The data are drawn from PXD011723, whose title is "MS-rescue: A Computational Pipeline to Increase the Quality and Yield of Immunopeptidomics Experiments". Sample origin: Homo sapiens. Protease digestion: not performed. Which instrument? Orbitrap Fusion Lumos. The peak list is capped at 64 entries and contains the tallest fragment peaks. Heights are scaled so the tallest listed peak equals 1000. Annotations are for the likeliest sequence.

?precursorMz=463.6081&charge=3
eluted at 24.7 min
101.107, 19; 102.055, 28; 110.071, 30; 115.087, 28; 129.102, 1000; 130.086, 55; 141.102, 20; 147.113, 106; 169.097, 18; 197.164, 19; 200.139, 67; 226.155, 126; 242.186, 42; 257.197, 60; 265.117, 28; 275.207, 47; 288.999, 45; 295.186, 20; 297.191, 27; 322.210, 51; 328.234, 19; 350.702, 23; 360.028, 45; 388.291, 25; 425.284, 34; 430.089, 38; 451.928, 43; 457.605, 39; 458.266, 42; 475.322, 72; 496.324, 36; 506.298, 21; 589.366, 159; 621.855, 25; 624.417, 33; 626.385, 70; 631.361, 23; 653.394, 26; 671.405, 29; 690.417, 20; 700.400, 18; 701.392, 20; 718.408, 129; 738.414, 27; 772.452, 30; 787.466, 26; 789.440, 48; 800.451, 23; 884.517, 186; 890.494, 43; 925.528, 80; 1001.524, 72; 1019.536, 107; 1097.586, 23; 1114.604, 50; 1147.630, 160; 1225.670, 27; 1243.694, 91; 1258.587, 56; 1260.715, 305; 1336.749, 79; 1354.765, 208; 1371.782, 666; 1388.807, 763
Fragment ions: 147.113 = y1 +K, 275.207 = y2 +K, 388.291 = y3 +L, 475.322 = y4 +S, 589.366 = y5 +N, 295.186 = y5^2, 718.408 = y6 +E, 789.440 = y7 +A, 890.494 = y8 +T, 1019.536 = y9 +E, 1147.630 = y10 +K, 1260.715 = y11 +L, 242.186 = b2 +KL, 671.405 = b6, 800.451 = b7 +E, 1001.524 = b9 +NS, 1114.604 = b10 +L, 621.855 = b11^2 +K, 129.102 = y1-H2O, 130.086 = y1-NH3, 257.197 = y2-H2O, 700.400 = y6-H2O, 350.702 = y6-H2O^2, 1243.694 = y11-NH3, 653.394 = b6-H2O, 1097.586 = b10-NH3, 1225.670 = b11-NH3, 101.107 = a1, 772.452 = a7, 457.605 = prec-H2O^3, 1388.807 = prec, 102.055 = E immonium
Putative IDs:
- KLKETAENSLKK (prob. 99%)
Formula: C60H109N17O20 | Calculated mass: 1387.8035 Da | Backbone bonds with an ion: 11 of 11 | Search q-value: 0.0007 | Source protein: Heat shock protein 105 kDa (HSPH1, Q92598) | Location: 124-135 | Organism: Homo sapiens | Measured neutral mass: 1387.802 Da | Order taken from the database: none